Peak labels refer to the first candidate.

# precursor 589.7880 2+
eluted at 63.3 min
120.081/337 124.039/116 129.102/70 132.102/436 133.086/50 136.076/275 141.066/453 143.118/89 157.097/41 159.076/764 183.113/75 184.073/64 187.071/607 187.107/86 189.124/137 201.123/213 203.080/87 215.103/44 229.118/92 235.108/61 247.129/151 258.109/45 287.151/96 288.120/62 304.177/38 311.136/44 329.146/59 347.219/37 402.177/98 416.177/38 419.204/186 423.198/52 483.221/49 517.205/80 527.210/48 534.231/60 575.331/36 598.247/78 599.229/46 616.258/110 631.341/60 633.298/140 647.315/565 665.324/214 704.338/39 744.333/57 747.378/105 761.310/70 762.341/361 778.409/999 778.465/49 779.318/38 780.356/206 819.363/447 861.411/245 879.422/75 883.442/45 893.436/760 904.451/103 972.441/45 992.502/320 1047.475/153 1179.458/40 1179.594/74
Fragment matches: y1 = 132.102, y2 = 247.129, y5 = 631.341, y6 = 778.409, y7 = 893.436, y8 = 992.502, b2 = 187.071, b6 = 704.338, b7 = 819.363, b9 = 1047.475, y2-H2O = 229.118, a2 = 159.076, int. VD-CO = 187.107, int. VD = 215.103, int. FR = 304.177, int. DFR = 419.204, int. DFRD = 534.231, Imm-F = 120.081
Best hit: GEVDFRDIDL
ID confidence: 0.99
Molecular formula: C51H79N13O19 | Intensity explained: 52% | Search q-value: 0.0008 | From protein: Aryl hydrocarbon receptor (AHR, P35869) | Location: 568-577 | Taxon: Homo sapiens | Precursor neutral mass: 1177.561 Da

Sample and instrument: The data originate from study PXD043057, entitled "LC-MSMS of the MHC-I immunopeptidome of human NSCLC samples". Organism(s): Homo sapiens. Sample conditions: material: lung tumor tissue; clinical group: non-small cell lung carcinoma; extract: MHC class I immunoprecipitation (W6/32), eluted peptides. Digestion enzyme: none used. Data were collected on orbitrap.